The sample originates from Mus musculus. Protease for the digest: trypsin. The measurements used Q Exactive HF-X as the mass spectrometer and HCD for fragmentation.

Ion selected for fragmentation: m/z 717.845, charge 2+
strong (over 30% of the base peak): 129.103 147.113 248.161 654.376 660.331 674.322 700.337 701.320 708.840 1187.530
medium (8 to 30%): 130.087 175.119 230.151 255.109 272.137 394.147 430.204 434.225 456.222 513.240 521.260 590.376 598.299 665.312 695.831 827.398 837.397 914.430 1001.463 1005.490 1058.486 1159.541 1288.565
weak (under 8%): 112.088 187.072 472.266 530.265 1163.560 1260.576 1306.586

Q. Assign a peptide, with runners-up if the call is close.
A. DRGTPATAGSSGETK, 0.99

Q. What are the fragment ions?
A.
imm R-NH3	112.09
y1-H2O	129.10
y1-NH3	130.09
y1	147.11
int. GE	187.07
y2-H2O	230.15
y2	248.16
b2-NH3	255.11
b2	272.14
b4	430.20
y4	434.23
y5	521.26
b6	598.30
y14 2+	660.33
y7	665.31
prec-H2O 2+	708.84
b9	827.40
y9	837.40
b10	914.43
b11	1001.46
y11	1005.49
b12	1058.49
a13	1159.54
y13	1163.56
b13	1187.53
a14	1260.58
b14	1288.57

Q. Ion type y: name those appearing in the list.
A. y1, y2, y4, y5, y7, y9, y11, y13 and y14.